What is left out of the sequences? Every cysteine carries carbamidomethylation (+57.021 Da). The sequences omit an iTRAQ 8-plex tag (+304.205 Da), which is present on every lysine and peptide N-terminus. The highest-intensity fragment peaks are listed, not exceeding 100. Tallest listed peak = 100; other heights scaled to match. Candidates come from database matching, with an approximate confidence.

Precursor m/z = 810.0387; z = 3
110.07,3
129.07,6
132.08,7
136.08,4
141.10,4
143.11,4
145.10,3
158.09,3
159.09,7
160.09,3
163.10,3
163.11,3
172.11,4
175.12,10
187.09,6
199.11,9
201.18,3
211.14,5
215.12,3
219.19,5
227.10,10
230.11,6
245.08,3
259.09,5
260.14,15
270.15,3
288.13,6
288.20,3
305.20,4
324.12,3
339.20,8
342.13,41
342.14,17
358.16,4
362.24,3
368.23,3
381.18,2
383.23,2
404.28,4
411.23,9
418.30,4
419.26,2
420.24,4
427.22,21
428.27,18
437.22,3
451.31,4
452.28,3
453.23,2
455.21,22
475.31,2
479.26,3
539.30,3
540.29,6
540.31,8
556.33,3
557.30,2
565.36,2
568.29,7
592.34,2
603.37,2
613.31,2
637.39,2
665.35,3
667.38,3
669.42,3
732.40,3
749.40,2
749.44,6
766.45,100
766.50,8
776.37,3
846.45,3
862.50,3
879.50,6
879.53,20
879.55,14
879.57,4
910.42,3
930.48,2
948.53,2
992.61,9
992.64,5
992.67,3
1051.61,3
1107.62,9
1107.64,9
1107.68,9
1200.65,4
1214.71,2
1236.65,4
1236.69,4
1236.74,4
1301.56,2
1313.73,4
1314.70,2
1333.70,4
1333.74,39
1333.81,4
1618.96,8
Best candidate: no confident match

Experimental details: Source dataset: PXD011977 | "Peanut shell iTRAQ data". The sample was prepared from Arachis hypogaea. Sample details: run type: fraction series; material: shell; extract: high-pH reversed-phase peptide fraction; itraq channels: mixed treatment conditions. The proteins had been digested by trypsin. The measurements were made on TripleTOF 5600.